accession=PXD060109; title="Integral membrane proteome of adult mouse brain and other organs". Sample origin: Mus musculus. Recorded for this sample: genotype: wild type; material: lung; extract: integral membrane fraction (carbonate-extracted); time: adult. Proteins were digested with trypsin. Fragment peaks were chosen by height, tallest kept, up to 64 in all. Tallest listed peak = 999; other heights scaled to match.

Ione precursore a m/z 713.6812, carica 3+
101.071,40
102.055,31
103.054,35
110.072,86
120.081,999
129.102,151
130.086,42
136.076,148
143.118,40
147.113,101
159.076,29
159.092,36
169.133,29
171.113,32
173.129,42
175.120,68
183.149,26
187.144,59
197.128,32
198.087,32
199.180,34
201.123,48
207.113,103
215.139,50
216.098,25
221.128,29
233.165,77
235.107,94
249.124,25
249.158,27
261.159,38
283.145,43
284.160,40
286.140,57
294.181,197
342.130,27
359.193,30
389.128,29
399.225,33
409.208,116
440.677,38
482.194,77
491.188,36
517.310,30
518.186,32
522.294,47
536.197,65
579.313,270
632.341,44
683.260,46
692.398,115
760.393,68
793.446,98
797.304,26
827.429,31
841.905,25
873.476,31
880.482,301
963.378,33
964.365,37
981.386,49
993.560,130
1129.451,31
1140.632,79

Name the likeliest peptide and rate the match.
  FSDDAFNTTFISTIGIDFK: confident

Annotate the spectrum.
147.113 y1; 294.181 y2; 409.208 y3; 522.294 y4; 579.313 y5; 692.398 y6; 793.446 y7; 880.482 y8; 993.560 y9; 1140.632 y10; 235.107 b2; 536.197 b5; 683.260 b6; 797.304 b7; 129.102 y1-H2O; 130.086 y1-NH3; 518.186 b5-H2O; 981.386 b9-H2O; 1129.451 b10-NH3; 207.113 a2; 143.118 int IG-CO; 171.113 int IG; 173.129 int IS-CO; 187.144 int TI-CO; 197.128 int TI-H2O; 198.087 int NT-H2O; 201.123 int IS; 215.139 int TI; 216.098 int NT; 221.128 int TF-CO; 233.165 int FI-CO; 249.124 int TF; 261.159 int FI; 286.140 int GID; 359.193 int STIG; 389.128 int SDDA; 399.225 int IGID; 120.081 imm. F

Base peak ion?
m/z 120.081 is due to imm. F, that is, the immonium ion of phenylalanine.

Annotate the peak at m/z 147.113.
Peak at m/z 147.113, assigned y1: the last residue (K), charge 1+.